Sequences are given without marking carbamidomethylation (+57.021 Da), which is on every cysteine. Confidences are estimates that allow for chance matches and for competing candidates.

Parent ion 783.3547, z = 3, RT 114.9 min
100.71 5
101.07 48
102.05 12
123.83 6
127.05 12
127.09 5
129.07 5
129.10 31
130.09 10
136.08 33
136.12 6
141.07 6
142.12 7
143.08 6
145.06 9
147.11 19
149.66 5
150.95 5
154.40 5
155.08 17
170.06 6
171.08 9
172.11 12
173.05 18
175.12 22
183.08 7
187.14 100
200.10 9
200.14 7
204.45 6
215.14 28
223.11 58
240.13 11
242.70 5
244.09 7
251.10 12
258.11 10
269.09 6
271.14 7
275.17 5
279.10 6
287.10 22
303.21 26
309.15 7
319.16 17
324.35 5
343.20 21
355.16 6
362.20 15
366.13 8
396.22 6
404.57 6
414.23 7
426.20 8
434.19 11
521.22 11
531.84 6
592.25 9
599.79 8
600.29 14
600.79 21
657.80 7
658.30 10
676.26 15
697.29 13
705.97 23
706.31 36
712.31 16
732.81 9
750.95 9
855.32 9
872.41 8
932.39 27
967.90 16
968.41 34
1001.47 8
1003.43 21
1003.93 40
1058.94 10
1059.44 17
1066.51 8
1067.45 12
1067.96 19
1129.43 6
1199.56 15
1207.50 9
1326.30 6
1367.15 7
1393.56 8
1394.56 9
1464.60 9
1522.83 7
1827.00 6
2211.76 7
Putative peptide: TIQAADGNLAGEGDDAEKASDGDK (prob. 99%)
Modifications: none
Elemental formula: C93H150N28O43
Share of listed intensity explained: 50%
Observed mass: 2347.042 Da
Order taken from the database: T1-I2, G7-L9, G11-E12, G13-K18, G22-D23
Labelled peaks:
- Imm-Q, 101.07
- Imm-E, 102.05
- y1-H2O, 129.10
- y1-NH3, 130.09
- y1, 147.11
- a2, 187.14
- b2, 215.14
- internal ADG, 244.09
- internal AAD, 258.11
- internal QAA, 271.14
- internal DGN, 287.10
- y3, 319.16
- b3, 343.20
- b4-H2O, 396.22
- b4, 414.23
- y4, 434.19
- y5, 521.22
- y6, 592.25
- b6, 600.29
- y14(2+), 697.29
- y15(2+), 732.81
- y19(2+), 932.39
- y20(2+), 967.90
- y20(2+) M+1, 968.41
- y21(2+), 1003.43
- y21(2+) M+1, 1003.93
- y22-NH3(2+), 1058.94
- y22-NH3(2+) M+1, 1059.44
- y22(2+), 1067.45
- y22(2+) M+1, 1067.96
- y12, 1207.50
- y14, 1393.56
- y14 M+1, 1394.56
- y15, 1464.60

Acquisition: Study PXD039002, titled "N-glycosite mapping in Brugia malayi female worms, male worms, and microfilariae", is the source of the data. Material from Brugia malayi was analysed. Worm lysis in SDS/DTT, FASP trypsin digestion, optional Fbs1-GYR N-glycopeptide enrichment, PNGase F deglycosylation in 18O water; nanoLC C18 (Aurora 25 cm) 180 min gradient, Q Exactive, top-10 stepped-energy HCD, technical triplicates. Experimental condition: material: whole worms; time: adult male; treatment: PNGase F deglycosylation in 18O water; extract: total tryptic peptides (no enrichment). The peptides come from proteins digested with trypsin. The spectra were recorded on Q Exactive.